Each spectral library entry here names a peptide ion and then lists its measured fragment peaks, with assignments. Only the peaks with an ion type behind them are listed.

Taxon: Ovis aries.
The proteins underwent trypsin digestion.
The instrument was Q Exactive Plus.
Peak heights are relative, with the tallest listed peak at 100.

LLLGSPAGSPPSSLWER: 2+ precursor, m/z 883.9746
1283.637  100 (y12)
971.494  88 (y8)
175.118  63 (y1)
159.092  45 (immonium W)
1115.546  43 (y10)
1169.552  39 (y11-NH3)
199.181  33 (a2)
1427.686  32 (y14)
1186.593  28 (y11)
227.175  27 (b2)
226.118  24 (int PAG)
585.279  23 (y11-NH3^2+)
429.212  16 (int LWE)
371.229  15 (int LLGS)
Chance of being right: 99%